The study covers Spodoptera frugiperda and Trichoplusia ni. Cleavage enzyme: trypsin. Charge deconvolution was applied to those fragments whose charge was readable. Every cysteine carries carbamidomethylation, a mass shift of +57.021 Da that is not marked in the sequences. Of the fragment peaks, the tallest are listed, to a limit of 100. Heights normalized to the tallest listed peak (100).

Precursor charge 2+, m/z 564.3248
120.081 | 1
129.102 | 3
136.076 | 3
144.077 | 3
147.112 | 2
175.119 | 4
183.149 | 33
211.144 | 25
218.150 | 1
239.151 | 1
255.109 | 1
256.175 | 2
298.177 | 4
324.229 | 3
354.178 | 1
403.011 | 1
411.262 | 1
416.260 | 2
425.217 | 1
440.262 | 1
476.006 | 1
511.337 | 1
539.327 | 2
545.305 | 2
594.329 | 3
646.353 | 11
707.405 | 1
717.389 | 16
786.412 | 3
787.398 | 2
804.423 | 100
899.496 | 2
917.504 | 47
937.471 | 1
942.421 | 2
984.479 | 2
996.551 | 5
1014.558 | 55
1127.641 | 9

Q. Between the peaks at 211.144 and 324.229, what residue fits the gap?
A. Observed 113.085, residue mass 113.084, matched to leucine or isoleucine (L/I).

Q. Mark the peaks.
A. 175.119: y1, 183.149: a2, 211.144: b2, 298.177: internal-PIS, 324.229: b3, 411.262: b4, 416.260: y3, 545.305: y4, 646.353: y5, 717.389: y6, 786.412: y7-H2O, 787.398: y7-NH3, 804.423: y7, 899.496: y8-H2O, 917.504: y8, 996.551: y9-H2O, 1014.558: y9, 1127.641: p

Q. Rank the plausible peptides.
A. LPISATEQLR
P(correct): 99%
Also possible: -

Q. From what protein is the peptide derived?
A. Large ribosomal subunit protein mL43 (LOC113492302, A0A7E5VB92, Trichoplusia ni), residues 159 to 168.

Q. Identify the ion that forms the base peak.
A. The identity of the m/z 804.423 peak is y7: the last 7 residues (SATEQLR), charge 1+.

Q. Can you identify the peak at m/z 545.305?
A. m/z 545.305, ion y4, the last 4 residues (EQLR), charge 1+.